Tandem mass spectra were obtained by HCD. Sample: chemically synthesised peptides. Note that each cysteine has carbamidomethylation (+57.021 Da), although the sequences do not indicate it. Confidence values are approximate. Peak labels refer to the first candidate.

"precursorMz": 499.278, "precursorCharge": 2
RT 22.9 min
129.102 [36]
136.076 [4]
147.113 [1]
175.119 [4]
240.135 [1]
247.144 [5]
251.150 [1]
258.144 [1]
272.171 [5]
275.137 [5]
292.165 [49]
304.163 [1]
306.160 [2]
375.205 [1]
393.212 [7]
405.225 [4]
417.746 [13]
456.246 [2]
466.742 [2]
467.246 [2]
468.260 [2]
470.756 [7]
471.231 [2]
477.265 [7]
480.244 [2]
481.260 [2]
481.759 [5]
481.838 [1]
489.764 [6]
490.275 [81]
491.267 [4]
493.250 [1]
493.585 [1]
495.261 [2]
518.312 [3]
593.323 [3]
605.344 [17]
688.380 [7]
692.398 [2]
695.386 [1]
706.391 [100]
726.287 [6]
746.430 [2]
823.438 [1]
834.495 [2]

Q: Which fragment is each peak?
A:
* 136.076 = imm. Y
* 175.119 = y1
* 275.137 = b2-NH3
* 292.165 = b2
* 306.160 = y2
* 375.205 = b3-H2O
* 393.212 = b3
* 405.225 = y3
* 417.746 = y7(2+)
* 480.244 = b4
* 490.275 = p-H2O(2+)
* 518.312 = y4
* 593.323 = b5
* 605.344 = y5
* 688.380 = y6-H2O
* 692.398 = b6
* 706.391 = y6
* 823.438 = b7

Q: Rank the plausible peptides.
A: {"YKTSLVMR": "99%"}

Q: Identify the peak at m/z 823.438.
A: The ion at m/z 823.438 is b7, corresponding to the first 7 residues (YKTSLVM), charge 1+.